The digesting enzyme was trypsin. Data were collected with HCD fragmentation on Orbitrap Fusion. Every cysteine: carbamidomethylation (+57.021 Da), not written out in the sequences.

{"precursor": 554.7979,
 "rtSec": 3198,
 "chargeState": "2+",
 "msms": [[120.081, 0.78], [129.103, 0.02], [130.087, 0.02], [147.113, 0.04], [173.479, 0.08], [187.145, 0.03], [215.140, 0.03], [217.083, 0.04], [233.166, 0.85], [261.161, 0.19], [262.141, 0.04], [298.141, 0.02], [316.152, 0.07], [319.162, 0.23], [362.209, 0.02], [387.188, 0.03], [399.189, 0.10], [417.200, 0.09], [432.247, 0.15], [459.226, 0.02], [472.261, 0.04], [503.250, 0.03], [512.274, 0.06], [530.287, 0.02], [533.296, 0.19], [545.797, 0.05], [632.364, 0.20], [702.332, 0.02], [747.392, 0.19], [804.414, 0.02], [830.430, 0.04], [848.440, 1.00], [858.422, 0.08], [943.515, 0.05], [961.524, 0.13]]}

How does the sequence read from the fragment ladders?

The neutral mass calculated from the precursor m/z 554.7979 and charge 2+ is 1107.581 Da.

Reading from the C-terminal end, the y series starts at water plus a proton (19.018):
y1 147.113: +128.095 = K
y2 262.141: +115.028 = D
y3 319.162: +57.021 = G
y4 432.247: +113.085 = L/I
y5 533.296: +101.049 = T
y6 632.364: +99.068 = V
y7 747.392: +115.028 = D
y8 848.440: +101.048 = T
y9 961.524: +113.084 = L/I
End of the y ladder to MH+: 147.06 = F

b ladder, read from the N-terminal end, beginning with a proton (1.007):
b2 261.161: +260.154 = a gap that may be F + L/I (this step gives no order)
b3 362.209: +101.048 = T

Peptide match FLTDVTIGDK; calc. mass 1107.581 Da. Note that the steps do not separate L from I.

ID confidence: 99%
Fragment matches: 147.113 = y1 | 262.141 = y2 | 319.162 = y3 | 432.247 = y4 | 533.296 = y5 | 632.364 = y6 | 747.392 = y7 | 848.440 = y8 | 961.524 = y9 | 261.161 = b2 | 362.209 = b3 | 129.103 = y1-18 | 130.087 = y1-17 | 830.430 = y8-18 | 943.515 = y9-18 | 472.261 = y9-18(2+) | 459.226 = b4-18 | 233.166 = a2 | 545.797 = precursor-18(2+) | 187.145 = int. LT-28 | 215.140 = int. LT | 217.083 = int. TD | 298.141 = int. TDV-18 | 316.152 = int. TDV | 387.188 = int. TIGD | 417.200 = int. TDVT | 120.081 = immonium F